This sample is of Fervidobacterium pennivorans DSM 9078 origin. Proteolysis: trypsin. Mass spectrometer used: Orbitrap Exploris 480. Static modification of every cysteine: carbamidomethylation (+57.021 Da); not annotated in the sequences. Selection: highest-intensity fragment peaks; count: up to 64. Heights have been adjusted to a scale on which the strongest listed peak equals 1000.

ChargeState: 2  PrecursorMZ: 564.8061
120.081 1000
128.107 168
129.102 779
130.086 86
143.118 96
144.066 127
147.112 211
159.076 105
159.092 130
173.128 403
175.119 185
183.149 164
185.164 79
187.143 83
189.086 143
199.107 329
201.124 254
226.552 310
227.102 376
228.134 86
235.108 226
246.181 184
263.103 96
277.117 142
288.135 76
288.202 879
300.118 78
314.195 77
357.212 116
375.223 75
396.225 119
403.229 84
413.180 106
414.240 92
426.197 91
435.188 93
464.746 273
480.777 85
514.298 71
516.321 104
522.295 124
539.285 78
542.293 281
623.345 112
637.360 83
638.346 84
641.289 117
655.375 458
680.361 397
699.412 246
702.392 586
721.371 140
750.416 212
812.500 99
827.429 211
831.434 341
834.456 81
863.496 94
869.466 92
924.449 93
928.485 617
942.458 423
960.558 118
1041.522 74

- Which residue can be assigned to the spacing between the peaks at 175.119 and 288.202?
  Observed difference: 113.083. Matching residue: leucine or isoleucine (L/I). Residue mass: 113.084.

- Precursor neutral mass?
  Neutral mass = 2 × (m/z − 1.00728) = 1127.598 Da.

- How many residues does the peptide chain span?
  The peptide is 9 residues long.

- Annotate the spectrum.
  {"y(1) +R": 175.119, "y(2) +I": 288.202, "y(3) +D": 403.229, "y(5) +WL": 702.392, "y(6) +E": 831.434, "y(7) +P": 928.485, "y(7)++": 464.746, "b(2) +VT": 201.124, "a(2)": 173.128, "internal PEW": 413.180, "internal PEWLD": 641.289, "immonium W": 159.092}

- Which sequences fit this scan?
  VTPEWLDIR (0.99)
Probably mixed in: KIDFTQFIGKELPR [z=3] - b(3) 357.212, y(4) 514.298, y(6) 699.412, y(7) 812.500